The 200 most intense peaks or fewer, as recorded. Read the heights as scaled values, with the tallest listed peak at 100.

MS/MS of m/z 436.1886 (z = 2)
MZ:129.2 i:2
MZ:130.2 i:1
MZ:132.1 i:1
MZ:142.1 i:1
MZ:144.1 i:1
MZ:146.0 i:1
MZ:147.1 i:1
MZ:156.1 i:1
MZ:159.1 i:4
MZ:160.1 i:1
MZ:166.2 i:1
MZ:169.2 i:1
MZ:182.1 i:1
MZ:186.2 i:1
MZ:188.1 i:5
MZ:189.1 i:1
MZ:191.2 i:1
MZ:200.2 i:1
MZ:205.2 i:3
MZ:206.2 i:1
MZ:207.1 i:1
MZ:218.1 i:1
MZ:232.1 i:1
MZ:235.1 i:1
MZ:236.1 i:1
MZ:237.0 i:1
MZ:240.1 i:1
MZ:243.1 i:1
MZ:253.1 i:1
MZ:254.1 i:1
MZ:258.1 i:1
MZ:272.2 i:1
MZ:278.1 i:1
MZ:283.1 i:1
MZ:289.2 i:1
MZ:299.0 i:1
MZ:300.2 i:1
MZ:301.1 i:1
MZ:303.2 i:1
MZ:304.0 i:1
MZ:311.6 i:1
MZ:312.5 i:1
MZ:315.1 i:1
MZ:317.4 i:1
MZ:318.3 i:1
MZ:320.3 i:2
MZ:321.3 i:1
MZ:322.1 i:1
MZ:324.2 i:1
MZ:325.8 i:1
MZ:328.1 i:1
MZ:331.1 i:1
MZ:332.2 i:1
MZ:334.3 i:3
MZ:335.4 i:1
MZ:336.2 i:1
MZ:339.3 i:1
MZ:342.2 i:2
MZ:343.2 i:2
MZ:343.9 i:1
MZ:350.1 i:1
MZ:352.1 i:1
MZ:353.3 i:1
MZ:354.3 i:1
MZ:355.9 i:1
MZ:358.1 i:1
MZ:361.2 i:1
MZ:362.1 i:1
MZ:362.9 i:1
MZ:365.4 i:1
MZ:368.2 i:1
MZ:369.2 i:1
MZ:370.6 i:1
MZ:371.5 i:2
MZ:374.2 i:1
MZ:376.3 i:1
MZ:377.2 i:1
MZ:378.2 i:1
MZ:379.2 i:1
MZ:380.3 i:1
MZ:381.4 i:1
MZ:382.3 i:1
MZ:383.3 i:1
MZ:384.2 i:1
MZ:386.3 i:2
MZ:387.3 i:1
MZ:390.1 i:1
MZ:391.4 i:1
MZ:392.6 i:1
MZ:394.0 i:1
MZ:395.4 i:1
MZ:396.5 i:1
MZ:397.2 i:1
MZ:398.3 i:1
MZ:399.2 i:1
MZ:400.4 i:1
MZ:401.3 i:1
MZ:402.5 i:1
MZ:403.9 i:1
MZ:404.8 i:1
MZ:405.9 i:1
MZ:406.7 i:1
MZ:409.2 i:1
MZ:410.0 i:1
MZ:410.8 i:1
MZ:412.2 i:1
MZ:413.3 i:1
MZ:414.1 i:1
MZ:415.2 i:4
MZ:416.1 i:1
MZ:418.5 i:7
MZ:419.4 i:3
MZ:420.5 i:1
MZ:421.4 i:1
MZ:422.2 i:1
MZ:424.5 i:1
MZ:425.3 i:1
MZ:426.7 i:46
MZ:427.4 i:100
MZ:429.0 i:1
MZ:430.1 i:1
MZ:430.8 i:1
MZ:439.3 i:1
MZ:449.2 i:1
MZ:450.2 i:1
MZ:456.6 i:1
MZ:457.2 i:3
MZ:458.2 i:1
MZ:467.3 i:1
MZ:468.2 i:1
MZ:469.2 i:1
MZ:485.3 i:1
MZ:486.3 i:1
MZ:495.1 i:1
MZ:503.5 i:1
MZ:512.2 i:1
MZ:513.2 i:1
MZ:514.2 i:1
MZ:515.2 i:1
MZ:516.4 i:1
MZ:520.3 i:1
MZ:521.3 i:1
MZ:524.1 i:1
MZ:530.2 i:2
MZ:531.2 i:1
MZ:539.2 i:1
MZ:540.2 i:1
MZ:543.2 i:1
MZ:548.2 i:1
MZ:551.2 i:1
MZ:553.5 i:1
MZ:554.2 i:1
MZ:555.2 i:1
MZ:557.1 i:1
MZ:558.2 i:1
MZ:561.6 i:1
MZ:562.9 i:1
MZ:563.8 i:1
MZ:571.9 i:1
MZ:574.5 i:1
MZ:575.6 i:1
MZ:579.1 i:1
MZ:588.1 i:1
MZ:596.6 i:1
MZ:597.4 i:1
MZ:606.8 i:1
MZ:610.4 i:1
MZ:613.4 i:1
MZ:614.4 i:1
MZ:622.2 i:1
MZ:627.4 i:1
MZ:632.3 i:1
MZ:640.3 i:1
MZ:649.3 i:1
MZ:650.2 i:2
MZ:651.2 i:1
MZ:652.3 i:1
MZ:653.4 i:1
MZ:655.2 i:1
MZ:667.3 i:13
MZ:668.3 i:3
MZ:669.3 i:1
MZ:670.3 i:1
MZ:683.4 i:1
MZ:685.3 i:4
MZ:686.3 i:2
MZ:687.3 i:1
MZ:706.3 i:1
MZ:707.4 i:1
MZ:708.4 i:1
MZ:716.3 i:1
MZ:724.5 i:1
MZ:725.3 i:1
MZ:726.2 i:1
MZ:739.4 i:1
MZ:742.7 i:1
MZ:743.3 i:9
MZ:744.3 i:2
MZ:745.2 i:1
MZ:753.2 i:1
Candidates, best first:
#1 KGNDDHW (99%)
Molecular formula: C37H50N12O13; Calculated monoisotopic mass: 870.3620 Da; Explained intensity: 53%; Observed mass: 870.363 Da; Cleavage: one end was not made by the enzyme
Peak assignments: 159.1 imm W, 188.1 y1-NH3, 205.2 y1, 342.2 y2, 415.2 b4, 416.1 b4+i, 427.4 p-H2O²⁺, 457.2 y3, 458.2 y3+i, 530.2 b5, 531.2 b5+i, 650.2 b6-NH3, 651.2 b6-NH3+i, 667.3 b6, 743.3 y6, 744.3 y6+i

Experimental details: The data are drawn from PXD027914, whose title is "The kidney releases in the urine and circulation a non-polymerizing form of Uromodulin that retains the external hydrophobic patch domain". The material is from Homo sapiens. Sample conditions: method: Orbitrap Fusion Lumos, chymotrypsin digest, CID. The proteins were cleaved with chymotrypsin. Acquired with CID fragmentation. Expect fragment mass errors of up to 0.5 m/z.